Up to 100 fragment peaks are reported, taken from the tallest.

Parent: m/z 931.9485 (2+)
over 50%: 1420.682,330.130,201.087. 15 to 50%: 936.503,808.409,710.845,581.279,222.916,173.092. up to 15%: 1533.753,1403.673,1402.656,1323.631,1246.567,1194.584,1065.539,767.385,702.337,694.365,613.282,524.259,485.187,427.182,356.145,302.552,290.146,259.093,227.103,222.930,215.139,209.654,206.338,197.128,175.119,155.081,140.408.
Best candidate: AEEIPEEEKNLGPHDR
Certainty: 99%
Mods: none
Intensity explained: 86%
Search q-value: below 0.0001
From protein: ubiquitinyl hydrolase 1 (KK1_042247, A0A151R298)
Position in protein: 126-141
Order not shown by the fragments: A1-E2, P13-H14
Labelled peaks: 155.081 = GP internal, 173.092 = a2, 175.119 = y1, 201.087 = b2, 227.103 = PE internal, 259.093 = EE internal, 290.146 = y2, 330.130 = b3, 356.145 = PEE internal, 485.187 = PEEE internal, 524.259 = y4, 581.279 = y5, 613.282 = PEEEK internal, 694.365 = y6, 702.337 = y12-NH3++, 710.845 = y12++, 767.385 = y13++, 808.409 = y7, 936.503 = y8, 1065.539 = y9, 1194.584 = y10, 1323.631 = y11, 1420.682 = y12, 1533.753 = y13

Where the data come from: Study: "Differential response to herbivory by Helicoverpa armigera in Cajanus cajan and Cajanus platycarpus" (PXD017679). The material is from Cajanus cajan. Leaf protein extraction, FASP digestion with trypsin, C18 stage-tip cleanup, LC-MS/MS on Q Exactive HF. Sample conditions: material: leaf. The peptides come from proteins digested with trypsin. Measurements were performed with Q Exactive HF as the instrument.